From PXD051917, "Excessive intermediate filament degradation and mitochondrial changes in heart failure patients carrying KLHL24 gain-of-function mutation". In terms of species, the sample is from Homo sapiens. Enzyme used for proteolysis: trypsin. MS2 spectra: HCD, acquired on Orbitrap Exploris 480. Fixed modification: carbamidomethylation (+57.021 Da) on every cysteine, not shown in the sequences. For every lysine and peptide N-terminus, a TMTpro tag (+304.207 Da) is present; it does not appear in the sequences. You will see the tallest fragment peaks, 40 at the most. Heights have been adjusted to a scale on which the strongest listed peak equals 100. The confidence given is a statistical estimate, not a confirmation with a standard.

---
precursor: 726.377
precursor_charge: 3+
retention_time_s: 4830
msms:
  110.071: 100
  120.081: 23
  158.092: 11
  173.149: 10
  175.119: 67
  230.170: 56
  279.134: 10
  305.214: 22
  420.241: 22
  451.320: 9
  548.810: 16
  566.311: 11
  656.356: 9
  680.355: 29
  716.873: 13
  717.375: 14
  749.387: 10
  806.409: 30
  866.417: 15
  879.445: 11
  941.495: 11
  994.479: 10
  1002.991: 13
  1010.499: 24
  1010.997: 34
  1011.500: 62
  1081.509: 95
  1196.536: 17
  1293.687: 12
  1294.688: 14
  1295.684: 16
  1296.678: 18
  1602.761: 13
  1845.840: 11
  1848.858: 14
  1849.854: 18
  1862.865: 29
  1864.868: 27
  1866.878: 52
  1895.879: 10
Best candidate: DEKDSQGENMFLR
ID confidence: secure, 99%
Mods: only the fixed ones | Molecular formula: C80[13C]14H151N21[15N]4O31S | Monoisotopic mass: 2176.1080 Da | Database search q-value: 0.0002 | Stretches of unproven order: E2-K3, G7-E8, M10-L12
Annotated peaks:
mz,ion
175.119,y(1)
566.311,y(4)
680.355,y(5)
866.417,y(7)
994.479,y(8)
1081.509,y(9)
1196.536,y(10)
879.445,y(12)(2+)
420.241,b(1)
548.810,b(4)(2+)
656.356,b(6)(2+)
749.387,b(8)(2+)
806.409,b(9)(2+)
158.092,y(1)-NH3
1293.687,b(6)-H2O
1294.688,b(6)-NH3
120.081,Imm-F
305.214,whole tag
1295.684,b(6)-NH3+i
1296.678,b(6)-NH3+2i